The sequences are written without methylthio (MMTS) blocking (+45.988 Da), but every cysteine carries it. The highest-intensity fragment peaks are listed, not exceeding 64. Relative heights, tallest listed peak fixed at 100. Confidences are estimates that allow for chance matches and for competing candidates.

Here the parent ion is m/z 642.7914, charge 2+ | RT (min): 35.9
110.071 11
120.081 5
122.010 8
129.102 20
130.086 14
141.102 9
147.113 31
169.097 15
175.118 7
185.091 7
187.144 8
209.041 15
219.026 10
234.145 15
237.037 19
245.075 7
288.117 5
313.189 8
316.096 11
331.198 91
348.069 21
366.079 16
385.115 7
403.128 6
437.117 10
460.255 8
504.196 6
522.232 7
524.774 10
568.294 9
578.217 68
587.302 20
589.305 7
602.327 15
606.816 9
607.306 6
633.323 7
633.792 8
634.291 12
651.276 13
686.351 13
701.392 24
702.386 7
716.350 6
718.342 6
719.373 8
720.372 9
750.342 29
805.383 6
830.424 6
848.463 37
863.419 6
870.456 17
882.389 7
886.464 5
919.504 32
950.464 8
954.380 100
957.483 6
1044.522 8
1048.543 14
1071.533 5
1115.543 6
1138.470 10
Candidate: CSEAFVRDPSK
Chance of being right: 99%
PTMs: only the fixed ones
Molecular formula: C53H85N15O18S2
Calculated mass: 1283.5638 Da
Error: +3.4 ppm
Share of listed intensity explained: 58%
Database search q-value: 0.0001
Species: Rattus norvegicus
Stretches of unproven order: R7-D8
Peak annotations: 954.380: b8, 331.198: y3, 848.463: y7, 919.504: y8, 147.113: y1, 701.392: y6, 348.069: b3-H2O, 129.102: y1-H2O, 237.037: b2, 366.079: b3, 234.145: y2, 209.041: a2, 602.327: y5, 130.086: y1-NH3, 1048.543: y9, 437.117: b4, 1138.470: b10, 219.026: b2-H2O, 524.774: y9++, 568.294: y10++, 122.010: a1, 460.255: y8++, 313.189: y3-H2O, 185.091: int PS, 288.117: int SEA, 120.081: immonium F

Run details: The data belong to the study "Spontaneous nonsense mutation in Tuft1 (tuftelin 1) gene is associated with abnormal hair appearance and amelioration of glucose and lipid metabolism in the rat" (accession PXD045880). Organism: Rattus norvegicus. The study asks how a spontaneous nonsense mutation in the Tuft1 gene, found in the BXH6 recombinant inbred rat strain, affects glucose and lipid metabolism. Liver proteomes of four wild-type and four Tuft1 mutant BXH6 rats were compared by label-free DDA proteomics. Experimental condition: strain: BXH6 recombinant inbred; material: liver; genotype: wild type. Protein digestion was performed with trypsin. Acquired on Orbitrap Exploris 480 with HCD.